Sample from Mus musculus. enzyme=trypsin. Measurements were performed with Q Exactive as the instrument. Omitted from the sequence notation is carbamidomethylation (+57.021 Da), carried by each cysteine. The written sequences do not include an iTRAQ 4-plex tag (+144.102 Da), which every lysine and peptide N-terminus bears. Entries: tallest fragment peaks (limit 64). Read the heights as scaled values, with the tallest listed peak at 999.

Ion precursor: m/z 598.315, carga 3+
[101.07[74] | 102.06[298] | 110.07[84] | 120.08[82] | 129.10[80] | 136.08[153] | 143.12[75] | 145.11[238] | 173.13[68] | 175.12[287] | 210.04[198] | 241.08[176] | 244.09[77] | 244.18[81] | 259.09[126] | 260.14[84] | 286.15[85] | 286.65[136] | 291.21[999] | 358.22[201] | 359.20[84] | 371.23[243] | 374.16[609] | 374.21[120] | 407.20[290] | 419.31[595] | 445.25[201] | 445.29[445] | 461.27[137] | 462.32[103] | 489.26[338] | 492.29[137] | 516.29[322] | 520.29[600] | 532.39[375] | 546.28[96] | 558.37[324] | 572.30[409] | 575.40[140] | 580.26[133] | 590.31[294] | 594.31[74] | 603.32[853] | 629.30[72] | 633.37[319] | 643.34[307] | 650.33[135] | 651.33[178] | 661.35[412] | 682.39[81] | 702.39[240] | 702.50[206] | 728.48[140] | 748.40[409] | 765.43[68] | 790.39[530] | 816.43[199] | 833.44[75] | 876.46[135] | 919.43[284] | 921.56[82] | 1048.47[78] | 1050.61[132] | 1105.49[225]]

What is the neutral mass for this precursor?
(m/z − 1.00728) × 3 = 1791.923 Da.

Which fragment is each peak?
- immonium Q, 101.07
- immonium F, 120.08
- cleaved tag, 145.11
- y1, 175.12
- b1, 260.14
- y2-17, 286.15
- y3, 374.21
- b2, 407.20
- y4, 445.25
- a3, 492.29
- y5, 516.29
- b3, 520.29
- y6, 603.32
- b4, 633.37
- y7, 702.39
- b5, 748.40
- y8, 816.43
- b6, 876.46

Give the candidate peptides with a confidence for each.
N[Deamidated]FILDQTNVSAAAQR
Probability correct: 0.99
Next best: none

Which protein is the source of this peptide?
Heterogeneous nuclear ribonucleoprotein U (Hnrnpu, Q8VEK3), residues 552 to 566.

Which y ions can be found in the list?
y1, y3, y4, y5, y6, y7 and y8.